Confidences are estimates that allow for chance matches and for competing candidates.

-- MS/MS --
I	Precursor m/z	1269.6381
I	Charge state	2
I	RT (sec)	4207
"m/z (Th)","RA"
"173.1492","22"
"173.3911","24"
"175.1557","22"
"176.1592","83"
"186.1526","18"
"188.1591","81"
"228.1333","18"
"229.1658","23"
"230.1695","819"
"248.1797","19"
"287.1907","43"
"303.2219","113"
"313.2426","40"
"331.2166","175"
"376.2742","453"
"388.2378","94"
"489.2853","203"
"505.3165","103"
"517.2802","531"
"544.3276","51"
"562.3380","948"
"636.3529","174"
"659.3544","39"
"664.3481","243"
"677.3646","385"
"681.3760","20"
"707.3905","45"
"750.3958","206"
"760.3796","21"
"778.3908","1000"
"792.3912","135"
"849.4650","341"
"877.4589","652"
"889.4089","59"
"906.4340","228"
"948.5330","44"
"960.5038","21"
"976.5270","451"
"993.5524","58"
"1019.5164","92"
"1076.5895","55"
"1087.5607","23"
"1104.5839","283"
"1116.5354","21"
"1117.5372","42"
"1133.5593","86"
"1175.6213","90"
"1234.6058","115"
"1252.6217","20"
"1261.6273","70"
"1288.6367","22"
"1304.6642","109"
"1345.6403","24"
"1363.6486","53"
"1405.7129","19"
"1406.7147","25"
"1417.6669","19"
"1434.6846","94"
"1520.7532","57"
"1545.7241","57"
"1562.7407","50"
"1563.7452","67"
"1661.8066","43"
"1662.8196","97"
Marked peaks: 376.2742 is y1 +K[TMT6plex], 505.3165 is y2 +E, 562.3380 is y3 +G, 677.3646 is y4 +D, 792.3912 is y5 +D, 906.4340 is y6 +N, 1019.5164 is y7 +I, 1133.5593 is y8 +N, 1234.6058 is y9 +T, 1363.6486 is y10 +E, 1434.6846 is y11 +A, 1562.7407 is y12 +Q, 1661.8066 is y13 +V, 331.2166 is b1 +[TMT6plex]-T, 388.2378 is b2 +G, 517.2802 is b3 +E, 664.3481 is b4 +F, 778.3908 is b5 +N, 877.4589 is b6 +V, 976.5270 is b7 +V, 1104.5839 is b8 +Q, 1175.6213 is b9 +A, 1304.6642 is b10 +E, 1405.7129 is b11 +T, 544.3276 is y3-18, 659.3544 is y4-18, 889.4089 is y6-17, 1116.5354 is y8-17, 1345.6403 is y10-18, 1417.6669 is y11-17, 1545.7241 is y12-17, 760.3796 is b5-18, 1087.5607 is b8-17, 303.2219 is a1, 489.2853 is a3, 636.3529 is a4, 750.3958 is a5, 849.4650 is a6, 948.5330 is a7, 1076.5895 is a8, 228.1333 is internal VQ, 230.1695 is intact tag, 1406.7147 is b11 13C, 1563.7452 is y12 13C
Match: [TMT6plex]-TGEFNVVQAETNINDDGEK[TMT6plex]
Posterior probability: 0.99
Competing matches: none in contention
Mods: a TMT 6/10/11-plex tag on the N-terminus and a TMT 6/10/11-plex tag on K19
Formula: C102[13C]8H174N26[15N]2O40
Error: -1.4 ppm
Intensity explained: 91%
Cleavages seen: 18 of 18
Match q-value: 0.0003
Source protein: GEO09167p1 (Nph, Q9VAC4)
Taxon: Drosophila melanogaster
Residues whose order the peaks leave open: none

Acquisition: Source organism: Drosophila melanogaster. Sample conditions: run type: fraction series; strain: w1118; material: thorax (skeletal muscle), male; mixed conditions: age 1 week and 8 weeks; fraction: 4. The protease used was trypsin. Data were collected with HCD fragmentation on Orbitrap Fusion.